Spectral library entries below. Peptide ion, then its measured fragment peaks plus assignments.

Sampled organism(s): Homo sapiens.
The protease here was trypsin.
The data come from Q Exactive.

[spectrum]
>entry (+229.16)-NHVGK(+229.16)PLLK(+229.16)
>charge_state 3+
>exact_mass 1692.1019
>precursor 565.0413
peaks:
  107.6152 [3]
  110.0716 [27] (immonium H)
  112.0794 [3]
  136.0662 [4]
  152.3084 [2]
  155.1152 [5]
  158.1254 [4]
  173.1377 [4]
  174.7283 [2]
  175.1066 [5]
  176.1596 [13]
  179.4672 [3]
  186.1453 [4]
  188.1517 [6]
  229.1668 [3]
  230.1702 [100] (intact tag)
  248.1812 [33]
  316.2200 [3] (a_1)
  344.2131 [17] (b_1)
  376.2749 [35] (y_1)
  438.7452 [3]
  440.8078 [4]
  453.2768 [6] (a_2)
  455.2733 [3]
  481.2702 [15] (b_2)
  483.8160 [10]
  489.3607 [14] (y_2)
  513.5262 [3]
  514.2303 [5]
  522.3005 [3]
  533.3198 [11]
  536.3024 [14]
  547.2492 [15]
  559.6960 [3]
  579.3151 [3]
  580.3398 [10] (b_3)
  588.8833 [3]
  602.8862 [4] (b_7^2+)
  606.9252 [6] (y_7^2+)
  637.3649 [3] (b_4)
  675.4567 [4] (y_8^2+)
  678.3743 [3]
  699.4948 [30] (y_4)
  732.4623 [4]
  767.9852 [5]
  972.5200 [5]
  990.2463 [3]
  994.6131 [6] (b_5)
  1113.7709 [16] (y_6)
  1296.6992 [3]
  1314.7181 [5]
  1378.8337 [4]
  1470.8621 [18]
  1535.9778 [14]
  1628.9836 [60]
How sure: confident

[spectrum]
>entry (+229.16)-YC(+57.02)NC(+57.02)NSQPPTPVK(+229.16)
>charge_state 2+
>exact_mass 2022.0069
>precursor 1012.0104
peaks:
  101.2316 [4]
  111.7377 [5]
  114.1488 [6]
  116.3962 [5]
  116.9470 [5]
  119.6376 [6]
  120.9738 [6]
  169.9642 [7]
  176.1590 [9]
  186.1528 [9]
  230.1702 [100] (intact tag)
  255.9442 [9]
  275.0812 [11] (internal-C(+57.02)N)
  296.1601 [9] (internal-PPT)
  331.2329 [7]
  337.1241 [8]
  361.6483 [8]
  365.2388 [12] (a_1)
  376.2756 [43] (y_1)
  393.2332 [20] (b_1)
  405.1989 [11]
  431.9937 [9]
  538.2838 [8]
  539.2255 [9]
  553.2644 [19] (b_2)
  572.3964 [58] (y_3)
  657.7978 [9]
  667.3086 [13] (b_3)
  799.3391 [16]
  867.5483 [24] (y_6)
  941.3793 [21] (b_5)
  1028.4067 [16] (b_6)
  1051.1693 [9]
  1129.4857 [9]
  1156.4639 [10] (b_7)
  1676.3093 [10]
How sure: confident

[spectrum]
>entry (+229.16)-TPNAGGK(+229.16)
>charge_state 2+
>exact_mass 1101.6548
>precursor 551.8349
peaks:
  110.0715 [5]
  156.1229 [3]
  173.1498 [17]
  175.1191 [3]
  175.1573 [6]
  176.1598 [13]
  184.1080 [2] (internal-PN-CO)
  186.1532 [6]
  188.1599 [6]
  212.1029 [8] (internal-PN)
  230.1703 [100] (intact tag)
  239.1028 [3]
  246.1618 [2]
  248.1809 [20]
  253.0934 [2]
  259.1967 [4]
  267.0972 [2]
  277.1594 [2]
  283.1403 [3] (internal-PNA)
  287.1917 [19]
  303.2231 [40] (a_1)
  330.2522 [2]
  331.2182 [50] (b_1)
  376.2758 [12] (y_1)
  386.7295 [3] (y_6^2+)
  415.1943 [2]
  433.2972 [12] (y_2)
  442.2503 [4]
  474.2841 [2]
  477.3220 [4]
  484.7792 [5]
  490.3185 [23] (y_3)
  514.3207 [3] (a_3)
  527.3383 [3]
  529.8219 [10]
  548.3603 [11]
  555.3341 [5]
  561.3555 [21] (y_4)
  585.3550 [4] (a_4)
  613.3484 [4] (b_4)
  614.3262 [3]
  615.3248 [7]
  617.3355 [7]
  623.3837 [2]
  658.3710 [5] (y_5-NH3)
  661.4451 [3]
  670.3709 [3] (b_5)
  675.3981 [21] (y_5)
  686.3660 [5]
  727.3959 [3] (b_6)
  745.4052 [5]
  755.4240 [4] (y_6-NH3)
  772.4523 [98] (y_6)
  829.4732 [4]
  855.3699 [3]
  873.5015 [14]
  903.5158 [3]
  912.5070 [3]
  927.5246 [6]
  930.5278 [6]
  944.5392 [13]
  945.5364 [27]
  947.5502 [28]
  1083.6213 [7]
How sure: confident

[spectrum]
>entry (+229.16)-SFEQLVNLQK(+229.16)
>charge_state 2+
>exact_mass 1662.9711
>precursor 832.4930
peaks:
  100.0976 [2]
  101.0711 [3] (immonium Q)
  110.0715 [3]
  120.0810 [5] (immonium F)
  173.1497 [6]
  175.1191 [2]
  176.1599 [4]
  186.1530 [8]
  188.1598 [9]
  200.1392 [2] (internal-NL-CO)
  214.1188 [3] (internal-VN)
  228.1347 [2] (internal-NL)
  229.1671 [4]
  230.1703 [100] (intact tag)
  242.1499 [4] (internal-QL)
  248.1810 [4]
  258.1087 [4] (internal-EQ)
  277.1184 [3] (internal-FE)
  289.2075 [12] (a_1)
  299.1920 [3]
  313.2439 [2]
  315.2595 [7]
  317.2023 [25] (b_1)
  327.2025 [3] (internal-LVN)
  332.1920 [3]
  343.2542 [6]
  344.2130 [2]
  376.2757 [27] (y_1)
  405.1764 [4] (internal-FEQ)
  436.2761 [13] (a_2)
  446.2603 [3] (b_2-H2O)
  456.3385 [4]
  464.2705 [15] (b_2)
  487.3080 [5] (y_2-NH3)
  504.3344 [18] (y_2)
  565.3180 [17] (a_3)
  584.3964 [3]
  593.3130 [43] (b_3)
  610.3403 [10]
  617.4186 [13] (y_3)
  627.4006 [2]
  691.3559 [5]
  693.3770 [21] (a_4)
  697.4071 [2]
  703.3612 [3] (b_4-H2O)
  714.4355 [5] (y_4-NH3)
  721.3715 [75] (b_4)
  731.4611 [23] (y_4)
  742.4338 [2]
  806.4603 [15] (a_5)
  816.4427 [2] (b_5-H2O)
  830.5292 [13] (y_5)
  834.4565 [45] (b_5)
  905.5301 [4] (a_6)
  933.5237 [21] (b_6)
  943.6127 [7] (y_6)
  1002.5436 [2]
  1019.5713 [4] (a_7)
  1029.5568 [3] (b_7-H2O)
  1047.5667 [19] (b_7)
  1071.6719 [3] (y_7)
  1160.6510 [5] (b_8)
  1200.7172 [2] (y_8)
  1508.8566 [4]
How sure: confident

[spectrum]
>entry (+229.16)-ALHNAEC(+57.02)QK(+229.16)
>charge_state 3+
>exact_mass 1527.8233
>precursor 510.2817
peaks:
  101.0714 [2] (immonium Q)
  102.0553 [3] (immonium E)
  110.0716 [100] (immonium H)
  113.0712 [1]
  116.0164 [3]
  133.0432 [9] (immonium C(cam))
  141.0657 [2]
  158.0925 [7] (internal-NA-CO)
  169.0609 [2]
  173.0920 [2] (internal-AE-CO)
  176.1598 [3]
  178.0643 [4]
  186.0873 [5] (internal-NA)
  188.1595 [3]
  201.0872 [2] (internal-AE)
  230.1701 [42] (intact tag)
  244.0749 [2]
  248.1801 [3]
  252.1097 [3] (internal-HN)
  269.6637 [3]
  272.0701 [3]
  273.2122 [7] (a_1)
  281.0772 [1]
  289.0967 [2] (internal-C(+57.02)Q)
  298.1028 [1]
  301.2073 [35] (b_1)
  313.2441 [2]
  315.1304 [1] (internal-NAE)
  318.2343 [2]
  332.6954 [1]
  376.2756 [35] (y_1)
  386.2978 [14] (a_2)
  413.2859 [2]
  414.2917 [89] (b_2)
  419.2412 [1]
  478.2826 [3]
  486.3239 [5] (y_2-H2O)
  487.3076 [16] (y_2-NH3)
  504.3346 [21] (y_2)
  507.3600 [3]
  523.3553 [43] (a_3)
  538.3201 [1]
  551.3501 [100] (b_3)
  568.3779 [5]
  620.3715 [3]
  637.3962 [9] (a_4)
  647.3381 [4] (y_3-NH3)
  647.3812 [2] (b_4-H2O)
  664.3656 [26] (y_3)
  665.3934 [82] (b_4)
  691.4095 [17]
  708.4355 [4] (a_5)
  718.4188 [2] (b_5-H2O)
  736.4298 [23] (b_5)
  775.3940 [6] (y_4-H2O)
  793.4067 [12] (y_4)
  803.3927 [1]
  820.4514 [8]
  848.4496 [6] (b_6-NH3)
  862.5184 [2]
  864.4402 [6] (y_5)
  865.4747 [5] (b_6)
  978.4897 [2] (y_6)
  1019.6396 [10]
How sure: confident

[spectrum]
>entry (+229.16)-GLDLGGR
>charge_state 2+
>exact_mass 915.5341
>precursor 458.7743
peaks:
  100.0510 [7]
  110.0716 [1]
  112.0873 [17] (immonium R-NH3)
  113.0711 [4]
  114.1029 [1]
  115.0502 [2] (internal-GG)
  115.0869 [11]
  116.0709 [13]
  133.0974 [1]
  134.0763 [1]
  143.1182 [2] (internal-LG-CO)
  157.1085 [2] (y_1-H2O)
  158.0925 [35] (y_1-NH3)
  171.1130 [3] (internal-LG)
  173.1499 [1]
  175.1191 [33] (y_1)
  188.1593 [4]
  197.1036 [2]
  198.0872 [3]
  201.1235 [1]
  215.1140 [12] (y_2-NH3)
  228.1342 [2] (internal-LGG)
  230.1702 [20] (intact tag)
  232.1402 [3] (y_2)
  245.1609 [2]
  254.1249 [1]
  259.1966 [3] (a_1)
  272.1353 [16] (y_3-NH3)
  286.1399 [4] (internal-DLG)
  287.1916 [13] (b_1)
  289.1616 [6] (y_3)
  315.1787 [1]
  342.2134 [2]
  343.1664 [2]
  357.1757 [1]
  360.1877 [2]
  360.2252 [1]
  367.2100 [2]
  371.2977 [3]
  372.2818 [10] (a_2)
  384.2354 [2] (y_4-H2O)
  385.2191 [9] (y_4-NH3)
  400.2763 [12] (b_2)
  402.2459 [90] (y_4)
  412.2318 [1]
  417.3013 [4]
  427.3260 [1]
  443.3185 [7]
  500.2443 [3] (y_5-NH3)
  514.3015 [1]
  515.3026 [100] (b_3)
  517.2726 [6] (y_5)
  600.3961 [2] (a_4)
  628.3877 [9] (b_4)
  630.3571 [2] (y_6)
  685.4081 [14] (b_5)
  687.3779 [8]
  714.4346 [2]
  741.3870 [6]
  742.4156 [8]
  744.4003 [7]
  758.4145 [12]
  898.5313 [2]
How sure: confident